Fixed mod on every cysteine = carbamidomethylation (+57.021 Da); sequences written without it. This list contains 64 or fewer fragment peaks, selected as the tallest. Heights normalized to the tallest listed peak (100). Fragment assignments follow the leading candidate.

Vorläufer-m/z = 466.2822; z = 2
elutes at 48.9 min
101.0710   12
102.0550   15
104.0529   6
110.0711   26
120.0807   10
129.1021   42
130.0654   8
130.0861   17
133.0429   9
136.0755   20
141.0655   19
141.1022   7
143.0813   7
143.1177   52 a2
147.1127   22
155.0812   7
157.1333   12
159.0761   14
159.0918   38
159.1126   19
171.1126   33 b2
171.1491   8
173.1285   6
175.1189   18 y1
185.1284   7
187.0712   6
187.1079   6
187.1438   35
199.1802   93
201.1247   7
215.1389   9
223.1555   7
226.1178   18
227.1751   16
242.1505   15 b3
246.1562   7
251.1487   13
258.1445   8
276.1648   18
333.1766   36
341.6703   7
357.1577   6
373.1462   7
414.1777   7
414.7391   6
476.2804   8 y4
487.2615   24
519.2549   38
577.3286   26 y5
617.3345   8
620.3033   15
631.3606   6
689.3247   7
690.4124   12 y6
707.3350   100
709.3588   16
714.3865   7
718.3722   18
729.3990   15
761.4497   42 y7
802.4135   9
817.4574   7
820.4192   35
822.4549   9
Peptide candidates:
1. AVALTITSR (almost certain, 99%)
PTMs: none | Elemental formula: C40H74N12O13 | Theoretical neutral mass: 930.5498 Da | Precursor error: +0.0 ppm | Explained intensity: 18% | Protein: MobA-like NTP transferase domain-containing protein (Rmet_0358, Q1LRI2) | Species: Cupriavidus metallidurans | Neutral mass: 930.550 Da
Further peaks fit a co-eluting peptide: LLSTWGEK (2+), giving y1 at 147.1127, b2 at 227.1751, y3 at 333.1766, y4 at 519.2549, y5 at 620.3033, y6 at 707.3350, y7 at 820.4192

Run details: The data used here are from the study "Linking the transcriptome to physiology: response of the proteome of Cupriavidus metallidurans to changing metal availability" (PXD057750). Source species: Cupriavidus metallidurans CH34. The sample: medium: Tris-buffered mineral salt medium with sodium gluconate. Protease used: trypsin. Acquisition details: instrument Orbitrap Exploris 480, fragmentation HCD.